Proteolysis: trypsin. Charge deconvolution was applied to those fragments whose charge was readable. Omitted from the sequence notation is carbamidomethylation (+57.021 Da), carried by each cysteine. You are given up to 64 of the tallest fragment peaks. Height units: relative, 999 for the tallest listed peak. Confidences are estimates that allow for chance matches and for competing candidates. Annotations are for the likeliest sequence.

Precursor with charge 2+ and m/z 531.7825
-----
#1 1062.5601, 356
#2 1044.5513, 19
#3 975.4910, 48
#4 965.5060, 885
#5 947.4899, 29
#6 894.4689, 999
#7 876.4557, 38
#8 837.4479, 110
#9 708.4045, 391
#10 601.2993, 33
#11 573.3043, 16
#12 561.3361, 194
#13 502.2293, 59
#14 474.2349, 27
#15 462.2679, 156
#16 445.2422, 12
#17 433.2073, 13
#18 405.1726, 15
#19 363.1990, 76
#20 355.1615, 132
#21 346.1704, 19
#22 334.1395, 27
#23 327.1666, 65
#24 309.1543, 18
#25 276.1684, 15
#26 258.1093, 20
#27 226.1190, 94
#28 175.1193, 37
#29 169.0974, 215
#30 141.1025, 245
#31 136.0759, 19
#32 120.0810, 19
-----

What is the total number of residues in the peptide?
Residue count: 10.

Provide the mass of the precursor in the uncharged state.
Neutral mass: 1061.550 Da; formula: (m/z − 1.00728) × 2.

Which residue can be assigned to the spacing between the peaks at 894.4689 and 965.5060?
The residue mass of alanine (A) is 71.0371, which matches the gap of 71.0371.

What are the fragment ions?
| m/z | ion |
|---|---|
| 120.08 | immonium F |
| 141.10 | a2 |
| 169.10 | b2 |
| 175.12 | y1 |
| 226.12 | b3 |
| 258.11 | int AGE |
| 276.17 | y2 |
| 327.17 | a4 |
| 334.14 | int GEF |
| 346.17 | y3-NH3 |
| 355.16 | b4 |
| 363.20 | y3 |
| 433.21 | int GEFV |
| 445.24 | y4-NH3 |
| 462.27 | y4 |
| 474.23 | a5 |
| 502.23 | b5 |
| 561.34 | y5 |
| 573.30 | a6 |
| 601.30 | b6 |
| 708.40 | y6 |
| 837.45 | y7 |
| 876.46 | y8-H2O |
| 894.47 | y8 |
| 947.49 | y9-H2O |
| 965.51 | y9 |
| 1062.56 | parent |

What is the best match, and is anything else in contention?
PAGEFVVSTR (99%)

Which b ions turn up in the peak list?
b2, b3, b4, b5 and b6.

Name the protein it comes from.
arginine kinase (LOC118269617, A0A9R0DWE2, Spodoptera frugiperda), residues 156 to 165; number of other genes with the same peptide: 2.

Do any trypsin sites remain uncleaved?
Missed sites: 0.